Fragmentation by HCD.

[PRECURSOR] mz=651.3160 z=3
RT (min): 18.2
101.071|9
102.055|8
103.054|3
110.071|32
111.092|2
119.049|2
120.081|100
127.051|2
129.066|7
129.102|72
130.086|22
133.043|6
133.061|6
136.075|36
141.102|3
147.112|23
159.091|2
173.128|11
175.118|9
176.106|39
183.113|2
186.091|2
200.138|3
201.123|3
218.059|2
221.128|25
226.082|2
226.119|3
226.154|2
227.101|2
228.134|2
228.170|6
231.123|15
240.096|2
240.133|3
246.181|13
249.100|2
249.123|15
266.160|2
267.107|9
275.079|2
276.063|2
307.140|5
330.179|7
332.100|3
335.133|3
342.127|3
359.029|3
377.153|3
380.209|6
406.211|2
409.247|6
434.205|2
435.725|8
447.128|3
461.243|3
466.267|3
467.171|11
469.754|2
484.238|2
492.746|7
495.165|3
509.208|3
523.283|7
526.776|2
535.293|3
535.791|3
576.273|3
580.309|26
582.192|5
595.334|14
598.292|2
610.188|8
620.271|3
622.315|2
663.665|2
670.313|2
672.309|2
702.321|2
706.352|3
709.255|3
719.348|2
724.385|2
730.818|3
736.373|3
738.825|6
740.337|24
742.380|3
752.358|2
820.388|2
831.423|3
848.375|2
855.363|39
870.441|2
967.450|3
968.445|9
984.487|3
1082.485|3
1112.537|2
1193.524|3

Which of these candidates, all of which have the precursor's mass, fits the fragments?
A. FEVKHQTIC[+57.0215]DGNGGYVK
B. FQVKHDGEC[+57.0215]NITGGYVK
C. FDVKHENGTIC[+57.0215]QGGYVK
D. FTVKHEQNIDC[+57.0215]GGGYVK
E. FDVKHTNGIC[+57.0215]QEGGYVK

FTVKHEQNIDC[+57.0215]GGGYVK, labeled D.

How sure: 0.99
Peak assignments:
Q immonium 101.071
E immonium 102.055
H immonium 110.071
F immonium 120.081
y(1)-H2O 129.102
y(1)-NH3 130.086
C(cam) immonium 133.043
Y immonium 136.075
y(1) 147.112
internal-TV-CO 173.128
internal-TV-H2O 183.113
internal-NI-CO 200.138
internal-TV 201.123
internal-C[+57.0215]G 218.059
a(2) 221.128
internal-NI 228.134
y(2)-H2O 228.170
y(2) 246.181
internal-HE-H2O 249.100
b(2) 249.123
internal-KH 266.160
internal-HE 267.107
internal-C[+57.0215]GG 275.079
internal-DC[+57.0215] 276.063
b(3)-H2O 330.179
internal-C[+57.0215]GGG 332.100
internal-GGGY 335.133
y(3) 409.247
b(7)++ 435.725
y(4) 466.267
b(8)-NH3++ 484.238
b(8)++ 492.746
internal-HEQN 509.208
y(5) 523.283
y(6) 580.309
b(5)-H2O 595.334
b(10)-NH3++ 598.292
b(6)-H2O 724.385
y(13)++ 738.825
y(7) 740.337
b(6) 742.380
y(8) 855.363
b(7) 870.441
b(8)-NH3 967.450
y(9) 968.445
b(8) 984.487
y(10) 1082.485
y(11)-NH3 1193.524